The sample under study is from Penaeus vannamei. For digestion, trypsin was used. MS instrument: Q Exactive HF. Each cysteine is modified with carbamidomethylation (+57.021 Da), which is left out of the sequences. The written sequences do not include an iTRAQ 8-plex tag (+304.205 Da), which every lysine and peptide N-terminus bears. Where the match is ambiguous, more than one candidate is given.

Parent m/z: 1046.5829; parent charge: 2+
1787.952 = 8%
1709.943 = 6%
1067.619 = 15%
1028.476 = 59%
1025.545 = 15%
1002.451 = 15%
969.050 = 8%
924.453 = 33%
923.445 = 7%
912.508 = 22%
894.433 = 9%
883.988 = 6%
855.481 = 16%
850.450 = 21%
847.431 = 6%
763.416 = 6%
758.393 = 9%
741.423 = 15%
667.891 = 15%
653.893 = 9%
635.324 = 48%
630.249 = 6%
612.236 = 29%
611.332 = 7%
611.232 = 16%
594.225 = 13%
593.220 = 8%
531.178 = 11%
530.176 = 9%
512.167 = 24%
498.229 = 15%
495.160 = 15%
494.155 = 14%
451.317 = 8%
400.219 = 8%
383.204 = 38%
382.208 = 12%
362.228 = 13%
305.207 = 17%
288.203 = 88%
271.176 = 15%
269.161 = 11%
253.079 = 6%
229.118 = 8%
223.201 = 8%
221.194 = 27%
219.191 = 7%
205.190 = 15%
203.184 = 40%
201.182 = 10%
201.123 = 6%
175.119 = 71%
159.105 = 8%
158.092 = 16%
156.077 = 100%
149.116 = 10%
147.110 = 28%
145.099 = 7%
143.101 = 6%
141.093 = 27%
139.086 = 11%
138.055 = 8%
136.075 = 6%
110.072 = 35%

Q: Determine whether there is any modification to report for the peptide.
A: No, none.

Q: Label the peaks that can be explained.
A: y1 = 156.077, y2 = 269.161, y4 = 383.204, y5 = 498.229, y7 = 758.393, y10 = 1025.545, b1 = 362.228, b4 = 635.324, b5 = 1067.619, b8^2 = 667.891, b9^2 = 741.423, b11 = 1709.943, b11^2 = 855.481, b12^2 = 883.988, b13^2 = 912.508, b14^2 = 969.050, imm(H) = 110.072

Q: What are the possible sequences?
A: GGTDKPGIFIDGGIH
Probability correct: 0.99

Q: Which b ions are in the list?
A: b1, b4, b5, b8, b9, b11, b12, b13 and b14.

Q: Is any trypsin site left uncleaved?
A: Zero missed sites.

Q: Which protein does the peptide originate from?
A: Carboxypeptidase B (Q20AS8), residues 43 to 57.